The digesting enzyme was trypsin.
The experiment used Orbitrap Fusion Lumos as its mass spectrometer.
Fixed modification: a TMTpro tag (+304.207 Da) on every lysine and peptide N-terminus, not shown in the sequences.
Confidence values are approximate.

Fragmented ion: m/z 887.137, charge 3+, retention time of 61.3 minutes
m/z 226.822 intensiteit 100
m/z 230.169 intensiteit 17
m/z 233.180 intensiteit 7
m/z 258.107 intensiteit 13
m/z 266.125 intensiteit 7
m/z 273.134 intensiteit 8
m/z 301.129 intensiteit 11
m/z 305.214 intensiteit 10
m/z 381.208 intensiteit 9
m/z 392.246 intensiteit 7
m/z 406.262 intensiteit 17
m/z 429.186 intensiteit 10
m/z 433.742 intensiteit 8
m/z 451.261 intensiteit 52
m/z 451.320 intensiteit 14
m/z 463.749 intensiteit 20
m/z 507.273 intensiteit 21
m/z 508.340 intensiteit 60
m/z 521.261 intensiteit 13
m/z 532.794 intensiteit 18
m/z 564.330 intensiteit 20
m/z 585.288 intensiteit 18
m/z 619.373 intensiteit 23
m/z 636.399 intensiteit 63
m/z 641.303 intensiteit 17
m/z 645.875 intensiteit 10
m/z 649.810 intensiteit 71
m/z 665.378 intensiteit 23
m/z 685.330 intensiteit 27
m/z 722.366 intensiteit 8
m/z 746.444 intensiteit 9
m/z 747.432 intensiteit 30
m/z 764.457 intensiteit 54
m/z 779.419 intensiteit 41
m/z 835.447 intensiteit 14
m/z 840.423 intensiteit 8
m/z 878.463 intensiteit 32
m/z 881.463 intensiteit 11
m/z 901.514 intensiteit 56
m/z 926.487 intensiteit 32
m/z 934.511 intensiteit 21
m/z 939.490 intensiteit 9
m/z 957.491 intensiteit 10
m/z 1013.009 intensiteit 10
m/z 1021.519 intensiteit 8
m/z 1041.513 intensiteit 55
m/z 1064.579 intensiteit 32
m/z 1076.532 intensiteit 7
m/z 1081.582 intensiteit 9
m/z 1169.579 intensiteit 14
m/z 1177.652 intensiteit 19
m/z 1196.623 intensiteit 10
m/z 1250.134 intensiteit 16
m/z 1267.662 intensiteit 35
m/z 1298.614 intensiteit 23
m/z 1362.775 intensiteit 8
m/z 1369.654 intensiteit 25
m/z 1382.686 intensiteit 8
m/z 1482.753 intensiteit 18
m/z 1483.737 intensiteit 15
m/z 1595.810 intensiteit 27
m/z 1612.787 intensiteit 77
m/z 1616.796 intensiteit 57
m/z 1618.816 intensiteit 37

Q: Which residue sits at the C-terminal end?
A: That is lysine (K).

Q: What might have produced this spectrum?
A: TGTTNFDQEALLYHQQGK
Assignment confidence: near certain, 99%

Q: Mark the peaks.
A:
258.107 internal QE
266.125 internal HQ
273.134 internal YH-28
301.129 internal YH
305.214 intact tag
406.262 b1
429.186 internal YHQ
451.261 y5^2+
451.320 y1
508.340 y2
532.794 y6^2+
564.330 b3
619.373 y3-17
636.399 y3
645.875 y8^2+
665.378 b4
746.444 y4-18
747.432 y4-17
764.457 y4
779.419 b5
881.463 prec-17^3+
901.514 y5
926.487 b6
1041.513 b7
1064.579 y6
1076.532 b16^2+
1169.579 b8
1177.652 y7
1298.614 b9
1369.654 b10
1595.810 b12

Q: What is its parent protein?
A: NADP-dependent malate dehydrogenase (Bd1834, Q6MM14), residues 13 to 30.

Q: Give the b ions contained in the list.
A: b1, b3, b4, b5, b6, b7, b8, b9, b10, b12 and b16.